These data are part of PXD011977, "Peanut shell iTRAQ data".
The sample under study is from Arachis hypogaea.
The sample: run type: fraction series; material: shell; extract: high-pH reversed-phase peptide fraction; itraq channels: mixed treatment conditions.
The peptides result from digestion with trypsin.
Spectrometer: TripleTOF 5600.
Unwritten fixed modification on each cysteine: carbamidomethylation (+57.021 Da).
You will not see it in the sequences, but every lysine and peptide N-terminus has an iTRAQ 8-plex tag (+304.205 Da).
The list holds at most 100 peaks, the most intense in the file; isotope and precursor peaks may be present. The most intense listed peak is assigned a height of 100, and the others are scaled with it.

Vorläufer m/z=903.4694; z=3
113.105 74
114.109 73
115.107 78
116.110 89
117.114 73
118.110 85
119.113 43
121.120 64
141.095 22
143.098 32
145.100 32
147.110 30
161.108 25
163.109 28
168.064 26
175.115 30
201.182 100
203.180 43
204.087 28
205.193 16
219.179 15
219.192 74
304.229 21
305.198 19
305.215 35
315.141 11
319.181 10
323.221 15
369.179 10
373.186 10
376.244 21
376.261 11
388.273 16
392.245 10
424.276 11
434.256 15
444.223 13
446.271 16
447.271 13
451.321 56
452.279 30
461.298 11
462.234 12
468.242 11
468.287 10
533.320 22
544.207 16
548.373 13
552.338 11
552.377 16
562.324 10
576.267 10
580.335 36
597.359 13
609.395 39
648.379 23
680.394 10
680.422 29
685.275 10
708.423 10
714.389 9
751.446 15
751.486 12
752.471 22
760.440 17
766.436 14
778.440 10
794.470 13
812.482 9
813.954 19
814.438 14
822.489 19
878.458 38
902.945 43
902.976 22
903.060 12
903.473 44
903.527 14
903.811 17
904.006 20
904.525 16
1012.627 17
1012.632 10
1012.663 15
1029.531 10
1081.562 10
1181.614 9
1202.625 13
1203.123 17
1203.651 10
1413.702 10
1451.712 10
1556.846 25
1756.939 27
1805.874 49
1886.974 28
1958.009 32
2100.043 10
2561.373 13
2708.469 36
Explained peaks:
451.321 y1
552.377 y2
609.395 y3
305.198 y3++
680.422 y4
822.489 y6
1413.702 y11
452.279 b1
580.335 b2
1012.632 b3
648.379 b6++
813.954 b9++
878.458 b10++
1886.974 b11
1958.009 b12
2100.043 b14
562.324 b2-H2O
552.338 a2
2708.469 prec
544.207 internal-PGEME
305.215 tag ion
113.105 reporter
114.109 reporter
115.107 reporter
116.110 reporter
117.114 reporter
118.110 reporter
119.113 reporter
121.120 reporter
Sequence: FQKPGEMEAEMAAAGTK
ID confidence: very high
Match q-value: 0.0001